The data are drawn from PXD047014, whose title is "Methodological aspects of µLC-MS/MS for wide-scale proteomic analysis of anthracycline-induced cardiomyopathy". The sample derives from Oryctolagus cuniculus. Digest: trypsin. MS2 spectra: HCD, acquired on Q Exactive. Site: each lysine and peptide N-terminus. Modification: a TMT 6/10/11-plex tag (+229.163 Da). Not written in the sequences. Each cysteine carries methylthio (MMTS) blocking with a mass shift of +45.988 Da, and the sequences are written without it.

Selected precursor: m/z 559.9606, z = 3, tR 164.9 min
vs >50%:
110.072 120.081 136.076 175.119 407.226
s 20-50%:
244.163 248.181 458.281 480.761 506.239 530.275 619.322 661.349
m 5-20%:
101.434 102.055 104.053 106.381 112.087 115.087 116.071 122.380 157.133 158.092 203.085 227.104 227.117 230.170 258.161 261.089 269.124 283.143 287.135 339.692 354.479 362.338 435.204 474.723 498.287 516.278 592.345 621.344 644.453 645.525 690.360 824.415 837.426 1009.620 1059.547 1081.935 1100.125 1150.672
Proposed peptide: REYYFAIAMER [99%]
Modifications: only the fixed ones; Elemental formula: C74[13C]4H117N18[15N]O20S; Calculated mass: 1676.8548 Da; Bonds covered: 8 of 10; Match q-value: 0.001; Organism: Oryctolagus cuniculus; Neutral mass: 1676.860 Da
Assignments:
immonium F 120.081
immonium Y 136.076
y1 175.119
y4 506.239
b6²⁺ 530.275
y5 619.322
b3-NH3 661.349
b2-NH3 498.287
y6 690.360
immonium M 104.053
immonium R-NH3 112.087
y7 837.426
b6 1059.547
b2²⁺ 258.161
y1-NH3 158.092
b3²⁺ 339.692
b4-NH3 824.415
internal AM 203.085
y2-NH3 287.135
y3 435.204
whole tag 230.170
internal ME 261.089
immonium E 102.055